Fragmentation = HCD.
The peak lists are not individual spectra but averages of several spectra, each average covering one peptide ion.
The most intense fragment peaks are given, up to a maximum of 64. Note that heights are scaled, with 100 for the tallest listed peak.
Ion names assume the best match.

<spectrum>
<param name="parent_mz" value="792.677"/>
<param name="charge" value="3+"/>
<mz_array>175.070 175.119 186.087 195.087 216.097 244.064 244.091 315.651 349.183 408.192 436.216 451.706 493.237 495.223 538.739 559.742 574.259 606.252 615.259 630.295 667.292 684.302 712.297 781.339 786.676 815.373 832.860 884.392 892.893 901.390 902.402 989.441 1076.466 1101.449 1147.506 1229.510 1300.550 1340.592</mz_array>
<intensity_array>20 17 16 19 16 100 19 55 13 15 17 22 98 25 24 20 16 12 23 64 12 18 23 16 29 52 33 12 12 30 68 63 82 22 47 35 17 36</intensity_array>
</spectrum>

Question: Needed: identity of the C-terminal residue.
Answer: R, that is, arginine.

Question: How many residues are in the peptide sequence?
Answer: 25 residues in total.

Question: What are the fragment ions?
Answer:
175.119,y1+ +R
349.183,y3+ +SS
436.216,y4+ +S
493.237,y5+ +G
630.295,y6+ +H
315.651,y6++
815.373,y8+ +GQ
408.192,y8++
902.402,y9+ +S
451.706,y9++
989.441,y10+ +S
495.223,y10++
1076.466,y11+ +S
538.739,y11++
1147.506,y12+ +A
574.259,y12++
832.860,y18++
901.390,y19++ +H
175.070,b2+ +SS
712.297,b7+
1101.449,b12+
1229.510,b13+ +Q
615.259,b13++
1300.550,b14+ +A
884.392,y9-H2O+
892.893,y19-NH3++
244.091,b3-H2O+
606.252,b13-H2O++
684.302,a7+
786.676,parent-H2O+++
186.087,int. QG
195.087,int. HG
216.097,int. SQ

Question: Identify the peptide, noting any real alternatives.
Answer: {"SSSQGQHGSTSGQASSSGQHGSSSR": "firm, 99%"}

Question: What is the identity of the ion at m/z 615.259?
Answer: The m/z 615.259 peak is b13++, meaning the first 13 residues (SSSQGQHGSTSGQ), charge 2+.

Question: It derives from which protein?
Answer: Hornerin (HRNR, Q86YZ3), residues 371 to 395.